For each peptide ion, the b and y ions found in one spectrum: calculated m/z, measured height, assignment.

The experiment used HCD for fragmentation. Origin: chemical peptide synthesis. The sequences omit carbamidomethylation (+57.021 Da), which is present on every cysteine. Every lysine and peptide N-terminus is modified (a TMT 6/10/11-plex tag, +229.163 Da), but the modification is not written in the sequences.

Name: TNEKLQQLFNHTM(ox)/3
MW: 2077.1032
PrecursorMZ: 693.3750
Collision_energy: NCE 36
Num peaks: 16
166.053 17 y1
267.101 34 y2
331.218 6 b1
404.160 12 y3
445.261 4 b2
466.284 27 b4(2+)
518.203 4 y4
522.826 27 b5(2+)
574.303 7 b3
586.856 49 b6(2+)
650.885 100 b7(2+)
707.427 79 b8(2+)
780.961 43 b9(2+)
837.983 85 b10(2+)
906.512 3 b11(2+)
1172.704 2 b6

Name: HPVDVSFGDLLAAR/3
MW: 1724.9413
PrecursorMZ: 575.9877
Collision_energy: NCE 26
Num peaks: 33
175.119 4 y1
246.156 5 y2
272.184 1 y5(2+)
282.179 19 b3(2+)
317.193 21 y3
339.692 100 b4(2+)
367.229 28 b1
389.226 55 b5(2+)
430.277 29 y4
431.743 13 y8(2+)
432.742 61 b6(2+)
464.282 1 b2
475.259 5 y9(2+)
506.277 7 b7(2+)
524.793 2 y10(2+)
534.787 16 b8(2+)
543.361 19 y5
563.350 11 b3
592.301 39 b9(2+)
648.843 12 b10(2+)
658.388 21 y6
678.377 22 b4
680.367 7 y13(2+)
705.385 4 b11(2+)
715.410 76 y7
740.904 1 b12(2+)
777.446 14 b5
862.478 30 y8
864.478 16 b6
949.510 30 y9
1048.579 4 y10
1163.605 11 y11
1183.594 1 b9

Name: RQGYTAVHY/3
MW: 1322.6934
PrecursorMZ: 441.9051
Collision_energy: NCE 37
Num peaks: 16
182.081 10 y1
257.669 2 b2(2+)
286.179 2 b3(2+)
319.140 19 y2
367.711 5 b4(2+)
386.271 4 b1
418.235 64 b5(2+)
453.753 100 b6(2+)
503.288 26 b7(2+)
571.351 1 b3
571.817 1 b8(2+)
590.293 2 y5
734.415 2 b4
835.462 16 b5
906.500 45 b6
1005.568 5 b7

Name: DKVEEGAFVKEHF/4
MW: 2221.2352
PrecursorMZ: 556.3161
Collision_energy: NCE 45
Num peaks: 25
166.086 9 y1
303.145 30 y2
345.197 25 b1
351.731 17 b2(2+)
395.226 2 y4(2+)
401.265 18 b3(2+)
432.188 2 y3
444.761 2 y5(2+)
465.787 43 b4(2+)
530.308 40 b5(2+)
558.819 100 b6(2+)
594.337 79 b7(2+)
597.692 24 b10(3+)
640.706 11 b11(3+)
667.871 29 b8(2+)
702.455 3 b2
717.406 7 b9(2+)
789.446 7 y4
801.523 2 b3
888.514 3 y5
1059.609 1 b5
1116.630 3 b6
1187.667 4 b7
1334.736 3 b8
1433.804 1 b9

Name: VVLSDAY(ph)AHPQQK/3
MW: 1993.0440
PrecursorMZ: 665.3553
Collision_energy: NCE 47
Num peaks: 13
329.239 77 b1
365.226 4 y4(2+)
376.276 65 y1
428.307 70 b2
504.334 51 y2
541.391 40 b3
628.423 16 b4
632.393 22 y3
729.446 67 y4
743.450 100 b5
814.487 54 b6
1057.517 18 b7
1128.554 3 b8

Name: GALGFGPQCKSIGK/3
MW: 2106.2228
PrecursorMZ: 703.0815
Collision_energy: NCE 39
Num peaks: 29
120.081 13 immonium F
287.192 43 b1
358.229 100 b2
376.276 41 y1
433.297 94 y2
471.313 61 b3
495.839 13 y5(2+)
528.334 80 b4
546.381 30 y3
575.855 18 y6(2+)
633.413 57 y4
639.884 6 y7(2+)
675.403 48 b5
688.410 36 y8(2+)
716.921 46 y9(2+)
732.424 57 b6
737.916 16 b10(2+)
781.432 19 b11(2+)
790.455 18 y10(2+)
818.966 31 y11(2+)
837.974 12 b12(2+)
866.484 3 b13(2+)
875.508 24 y12(2+)
911.026 9 y13(2+)
957.536 12 b8
990.671 4 y5
1117.566 5 b9
1150.702 5 y6
1432.835 5 y9

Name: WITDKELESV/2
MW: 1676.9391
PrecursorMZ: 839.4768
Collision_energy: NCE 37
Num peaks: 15
118.086 2 y1
205.118 7 y2
416.250 100 b1
529.334 43 b2
551.837 17 b5(2+)
616.358 91 b6(2+)
630.381 14 b3
672.900 42 b7(2+)
737.421 83 b8(2+)
745.408 81 b4
780.937 26 b9(2+)
933.545 53 y6
1048.572 14 y7
1149.620 33 y8
1262.704 30 y9

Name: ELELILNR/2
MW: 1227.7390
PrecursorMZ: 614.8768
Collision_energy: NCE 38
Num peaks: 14
175.119 100 y1
289.162 13 y2
359.213 56 b1
402.246 12 y3
472.297 17 b2
515.330 7 y4
601.339 62 b3
628.414 26 y5
714.424 68 b4
757.457 10 y6
827.508 45 b5
870.541 20 y7
940.592 13 b6
1054.635 10 b7

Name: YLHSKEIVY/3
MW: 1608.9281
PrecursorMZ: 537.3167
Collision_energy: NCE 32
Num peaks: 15
182.081 13 y1
281.150 10 y2
322.192 27 b3(2+)
365.708 17 b4(2+)
393.234 17 b1
394.234 3 y3
506.318 57 b2
544.337 17 b5(2+)
608.858 67 b6(2+)
609.358 100 y8(2+)
643.377 10 b3
665.400 37 b7(2+)
714.934 7 b8(2+)
880.534 3 y5
967.566 10 y6